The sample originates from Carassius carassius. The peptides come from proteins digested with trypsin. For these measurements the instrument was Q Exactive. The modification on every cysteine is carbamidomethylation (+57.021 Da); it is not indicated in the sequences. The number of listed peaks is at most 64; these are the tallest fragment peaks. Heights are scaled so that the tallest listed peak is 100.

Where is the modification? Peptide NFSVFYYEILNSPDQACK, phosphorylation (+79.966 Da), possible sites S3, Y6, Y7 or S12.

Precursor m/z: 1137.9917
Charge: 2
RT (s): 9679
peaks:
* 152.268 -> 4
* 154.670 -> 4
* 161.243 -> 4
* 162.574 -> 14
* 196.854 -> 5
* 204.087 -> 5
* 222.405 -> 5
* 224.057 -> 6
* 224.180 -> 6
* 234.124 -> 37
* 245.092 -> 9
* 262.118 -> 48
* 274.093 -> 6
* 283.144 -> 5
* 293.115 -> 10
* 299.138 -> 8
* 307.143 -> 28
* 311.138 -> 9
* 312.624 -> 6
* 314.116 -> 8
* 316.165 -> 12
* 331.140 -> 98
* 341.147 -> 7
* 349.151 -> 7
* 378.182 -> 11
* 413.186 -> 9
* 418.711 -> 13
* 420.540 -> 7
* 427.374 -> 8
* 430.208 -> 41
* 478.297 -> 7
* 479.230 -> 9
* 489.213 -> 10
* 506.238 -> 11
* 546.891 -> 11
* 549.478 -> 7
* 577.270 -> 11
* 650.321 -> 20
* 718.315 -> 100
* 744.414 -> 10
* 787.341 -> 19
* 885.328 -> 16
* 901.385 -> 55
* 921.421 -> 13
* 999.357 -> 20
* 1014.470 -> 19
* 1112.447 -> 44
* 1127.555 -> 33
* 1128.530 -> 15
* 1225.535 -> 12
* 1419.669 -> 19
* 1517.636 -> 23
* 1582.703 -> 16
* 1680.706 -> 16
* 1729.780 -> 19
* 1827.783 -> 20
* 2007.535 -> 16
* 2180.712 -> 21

S12 accounts for y(7) at 885.328, y(8) at 999.357 and y(9) at 1112.447, which Y7 cannot do. y(8) at 999.357, y(9) at 1112.447 and y(12) at 1517.636: consistent with S12, not with Y6. Putting the modification on S12 matches y(9) at 1112.447, y(12) at 1517.636 and y(14) at 1827.783; putting it on S3 does not. Localized to S12: NFSVFYYEILNS(ph)PDQACK.

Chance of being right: 0.99
What each peak is: 307.143 [y(2)], 378.182 [y(3)], 506.238 [y(4)], 718.315 [y(6)], 885.328 [y(7)], 999.357 [y(8)], 1112.447 [y(9)], 1225.535 [y(10)], 1517.636 [y(12)], 1680.706 [y(13)], 1827.783 [y(14)], 262.118 [b(2)], 349.151 [b(3)], 921.421 [b(7)], 489.213 [y(4)-NH3], 787.341 [y(7)-H3PO4], 901.385 [y(8)-H3PO4], 1014.470 [y(9)-H3PO4], 1127.555 [y(10)-H3PO4], 1419.669 [y(12)-H3PO4], 1582.703 [y(13)-H3PO4], 1729.780 [y(14)-H3PO4], 245.092 [b(2)-NH3], 331.140 [b(3)-H2O], 430.208 [b(4)-H2O], 577.270 [b(5)-H2O], 234.124 [a(2)], 283.144 [internal FY-CO], 293.115 [internal YE], 311.138 [internal FY], 341.147 [internal PDQ]